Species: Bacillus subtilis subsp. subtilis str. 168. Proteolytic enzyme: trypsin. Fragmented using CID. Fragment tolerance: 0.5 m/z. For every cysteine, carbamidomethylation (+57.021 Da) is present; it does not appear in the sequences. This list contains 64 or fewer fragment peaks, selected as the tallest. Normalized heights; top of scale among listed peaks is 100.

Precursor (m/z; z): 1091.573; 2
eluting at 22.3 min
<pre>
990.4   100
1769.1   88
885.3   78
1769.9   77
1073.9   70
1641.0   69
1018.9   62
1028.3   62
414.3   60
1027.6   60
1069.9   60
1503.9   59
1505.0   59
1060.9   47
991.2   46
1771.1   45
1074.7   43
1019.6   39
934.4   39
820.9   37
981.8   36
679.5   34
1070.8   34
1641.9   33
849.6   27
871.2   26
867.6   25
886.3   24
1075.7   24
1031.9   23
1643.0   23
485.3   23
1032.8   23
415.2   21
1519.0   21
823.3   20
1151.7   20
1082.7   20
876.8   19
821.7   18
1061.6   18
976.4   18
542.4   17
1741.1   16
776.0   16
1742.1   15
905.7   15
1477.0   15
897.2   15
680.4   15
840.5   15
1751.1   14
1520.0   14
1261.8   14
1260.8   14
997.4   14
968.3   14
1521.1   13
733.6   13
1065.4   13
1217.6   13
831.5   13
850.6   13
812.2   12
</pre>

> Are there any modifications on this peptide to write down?
No modification to report.

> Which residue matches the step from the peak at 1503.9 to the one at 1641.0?
That is a gap of 137.1, so it matches histidine (H) (residue mass 137.1).

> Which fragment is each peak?
y_4 (414.3); y_5 +A (485.3); y_6 +G (542.4); y_7 +H (679.5); y_13 (1151.7); y_16 +PNR (1519.0); y_20++ (934.4); b_10 (1031.9); b_13 +AGT (1260.8); b_16 +SGV (1503.9); b_17 +H (1641.0); b_18++ +G (849.6); b_19 +A (1769.1); b_19++ (885.3); b_22++ +PLG (1018.9); b_19-H2O (1751.1); a_8 (733.6); y_19++ or y_10-NH3 (905.7); b_21++ or y_21++ (990.4); p-H2O++ (1082.7); y_4 M+1 (415.2); y_7 M+1 (680.4); b_16 M+1 (1505.0); y_16 M+1 (1520.0); b_17 M+1 (1641.9); b_19 M+1 (1769.9)

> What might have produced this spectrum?
TTIGFGSPNRAGTSGVHGAPLGK
Estimated confidence: near certain, 99%
Next best: n/a

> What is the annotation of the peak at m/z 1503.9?
m/z 1503.9 is due to b_16, that is, the first 16 residues (TTIGFGSPNRAGTSGV), charge 1+.